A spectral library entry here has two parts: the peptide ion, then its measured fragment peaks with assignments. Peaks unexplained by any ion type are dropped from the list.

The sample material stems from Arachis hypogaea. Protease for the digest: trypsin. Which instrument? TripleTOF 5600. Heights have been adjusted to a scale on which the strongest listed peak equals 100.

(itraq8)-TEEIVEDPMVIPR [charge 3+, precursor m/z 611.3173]
-----
* (175.118,7) y1
* (255.145,11) y2-NH3
* (272.173,11) y2
* (305.211,15) intact tag
* (328.168,12) int. PMV
* (484.319,16) y4
* (535.298,14) b2
* (636.343,11) a3
* (664.339,68) b3
* (712.417,100) y6
* (777.423,44) b4
* (956.498,12) y8
* (1055.570,7) y9
-----
Match probability: 99%

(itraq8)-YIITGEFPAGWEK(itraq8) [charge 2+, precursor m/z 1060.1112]
-----
* (159.090,11) Imm-W
* (440.279,18) a1
* (451.312,48) y1
* (468.278,100) b1
* (541.242,7) int. PAGWE
* (553.362,15) a2
* (580.363,20) y2
* (581.355,48) b2
* (694.436,34) b3
* (766.437,11) y3
* (795.507,17) b4
* (991.563,44) y6
* (1051.583,10) prec-NH3^2
* (1100.641,8) a7
* (1128.620,46) b7
* (1138.635,12) y7
* (1267.675,8) y8
* (1296.728,14) b9
* (1324.695,24) y9
* (1353.727,7) b10
* (1425.708,24) y10
-----
Match probability: 99%

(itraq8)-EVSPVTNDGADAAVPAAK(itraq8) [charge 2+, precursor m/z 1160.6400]
-----
* (305.212,10) intact tag
* (434.252,32) b1
* (451.314,17) y1
* (533.331,10) b2
* (620.356,8) b3
* (690.445,31) y4
* (789.504,15) y5
* (816.465,8) b5
* (917.532,9) b6
* (931.586,16) y7
* (1146.603,23) b8
* (1389.691,17) b11
* (1403.748,8) y12
* (2320.256,100) prec
-----
Match probability: 99%

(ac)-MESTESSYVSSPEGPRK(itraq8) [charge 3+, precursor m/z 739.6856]
-----
* (136.075,78) Imm-Y
* (146.066,35) a1
* (174.061,84) b1
* (303.104,61) b2
* (305.214,56) intact tag
* (372.124,36) b3-H2O
* (451.322,100) y1
* (473.170,46) b4-H2O
* (581.325,50) y8^2
* (602.219,33) b5-H2O
* (630.865,38) y9^2
* (799.425,51) y12^2
* (987.593,28) y6
* (1423.767,51) y10
* (1510.795,39) y11
-----
Match probability: 99%